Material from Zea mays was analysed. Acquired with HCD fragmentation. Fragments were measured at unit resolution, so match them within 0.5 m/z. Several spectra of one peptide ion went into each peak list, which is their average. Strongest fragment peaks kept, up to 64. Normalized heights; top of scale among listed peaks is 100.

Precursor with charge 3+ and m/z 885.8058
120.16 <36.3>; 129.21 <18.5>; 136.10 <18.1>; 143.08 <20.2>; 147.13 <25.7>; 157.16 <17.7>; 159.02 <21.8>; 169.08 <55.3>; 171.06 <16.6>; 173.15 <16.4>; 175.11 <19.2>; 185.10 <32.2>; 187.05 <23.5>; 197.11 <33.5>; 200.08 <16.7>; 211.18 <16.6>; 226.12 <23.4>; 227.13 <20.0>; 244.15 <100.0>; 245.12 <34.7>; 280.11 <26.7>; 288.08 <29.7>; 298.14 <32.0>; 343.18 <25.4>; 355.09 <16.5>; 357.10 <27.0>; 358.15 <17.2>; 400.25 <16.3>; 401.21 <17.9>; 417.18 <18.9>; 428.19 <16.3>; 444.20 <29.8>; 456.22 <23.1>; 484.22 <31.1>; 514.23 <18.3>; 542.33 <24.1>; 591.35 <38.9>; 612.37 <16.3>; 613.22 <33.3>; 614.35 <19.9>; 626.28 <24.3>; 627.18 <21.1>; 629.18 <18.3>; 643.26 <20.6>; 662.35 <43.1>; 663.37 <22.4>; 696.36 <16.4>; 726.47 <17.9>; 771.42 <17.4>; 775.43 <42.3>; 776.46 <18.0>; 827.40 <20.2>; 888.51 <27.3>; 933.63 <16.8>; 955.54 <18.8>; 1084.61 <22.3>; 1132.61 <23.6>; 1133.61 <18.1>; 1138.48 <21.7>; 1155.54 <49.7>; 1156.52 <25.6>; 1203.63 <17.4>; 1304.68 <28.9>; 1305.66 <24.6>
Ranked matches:
- IATGIWNAQEAPVTADEILAFSLPK (99%)
Modifications: none
Bond coverage: 18 of 24
Marked peaks:
120.16 <36.3> <imm(F)>; 129.21 <18.5> <?>; 136.10 <18.1> <?>; 143.08 <20.2> <?>; 147.13 <25.7> <y1>; 157.16 <17.7> <a2>; 159.02 <21.8> <imm(W)>; 169.08 <55.3> <?>; 171.06 <16.6> <?>; 173.15 <16.4> <?>; 175.11 <19.2> <?>; 185.10 <32.2> <b2>; 187.05 <23.5> <?>; 197.11 <33.5> <?>; 200.08 <16.7> <?>; 211.18 <16.6> <?>; 226.12 <23.4> <y2-H2O>; 227.13 <20.0> <?>; 244.15 <100.0> <y2>; 245.12 <34.7> <?>; 280.11 <26.7> <?>; 288.08 <29.7> <?>; 298.14 <32.0> <?>; 343.18 <25.4> <b4>; 355.09 <16.5> <?>; 357.10 <27.0> <y3>; 358.15 <17.2> <?>; 400.25 <16.3> <?>; 401.21 <17.9> <?>; 417.18 <18.9> <?>; 428.19 <16.3> <?>; 444.20 <29.8> <y4>; 456.22 <23.1> <b5>; 484.22 <31.1> <?>; 514.23 <18.3> <?>; 542.33 <24.1> <?>; 591.35 <38.9> <y5>; 612.37 <16.3> <?>; 613.22 <33.3> <?>; 614.35 <19.9> <?>; 626.28 <24.3> <?>; 627.18 <21.1> <?>; 629.18 <18.3> <?>; 643.26 <20.6> <?>; 662.35 <43.1> <y6>; 663.37 <22.4> <y6 isotope>; 696.36 <16.4> <?>; 726.47 <17.9> <?>; 771.42 <17.4> <?>; 775.43 <42.3> <y7>; 776.46 <18.0> <y7 isotope>; 827.40 <20.2> <b8>; 888.51 <27.3> <y8>; 933.63 <16.8> <?>; 955.54 <18.8> <b9>; 1084.61 <22.3> <b10>; 1132.61 <23.6> <y10>; 1133.61 <18.1> <y10 isotope>; 1138.48 <21.7> <b11-NH3>; 1155.54 <49.7> <b11>; 1156.52 <25.6> <b11 isotope>; 1203.63 <17.4> <y11>; 1304.68 <28.9> <y12>; 1305.66 <24.6> <y12 isotope>